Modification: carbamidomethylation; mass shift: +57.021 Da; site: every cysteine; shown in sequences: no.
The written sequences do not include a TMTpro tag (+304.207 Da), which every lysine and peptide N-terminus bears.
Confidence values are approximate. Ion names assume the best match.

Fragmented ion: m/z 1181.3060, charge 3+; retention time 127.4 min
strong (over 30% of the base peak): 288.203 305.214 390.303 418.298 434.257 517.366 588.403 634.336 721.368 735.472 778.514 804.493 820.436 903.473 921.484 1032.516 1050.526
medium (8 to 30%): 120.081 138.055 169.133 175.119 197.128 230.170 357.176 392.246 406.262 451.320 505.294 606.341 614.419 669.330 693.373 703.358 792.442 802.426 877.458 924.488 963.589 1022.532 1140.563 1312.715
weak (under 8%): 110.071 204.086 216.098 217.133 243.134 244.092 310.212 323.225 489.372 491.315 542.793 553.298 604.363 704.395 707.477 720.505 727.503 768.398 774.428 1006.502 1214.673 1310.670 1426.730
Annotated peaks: 451.320 is y1+ +K; 720.505 is y3+ +IR; 963.589 is y5+ +NE; 1312.715 is y8+ +FSD; 418.298 is b1+ +I; 614.419 is b3+ +PV; 727.503 is b4+ +I; 390.303 is a1+; 310.212 is int PVI; 357.176 is int IEN; 553.298 is int PVIEN; 120.081 is imm(F); 305.214 is whole tag
Peptide candidates:
- IPVIENLGATLDQFDAIDFSDNEIRK (prob. 90%)
Explained intensity: 21%
Bond coverage: 7 of 25
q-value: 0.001
Neutral mass: 3540.896 Da
Order taken from the database: P2-V3, E5-D18, F19-D21, N22-E23, I24-R25

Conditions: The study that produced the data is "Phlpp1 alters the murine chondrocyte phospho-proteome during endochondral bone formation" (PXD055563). The sample was taken from Mus musculus. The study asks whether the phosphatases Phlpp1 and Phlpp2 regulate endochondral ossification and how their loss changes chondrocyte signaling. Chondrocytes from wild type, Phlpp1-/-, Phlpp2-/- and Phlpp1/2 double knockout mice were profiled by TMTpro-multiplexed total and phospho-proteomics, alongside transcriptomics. Conditions of this sample: material: chondrocytes; extract: total protein (unenriched); fraction: 08. Proteins were digested with trypsin. Data acquired on Orbitrap Fusion Lumos.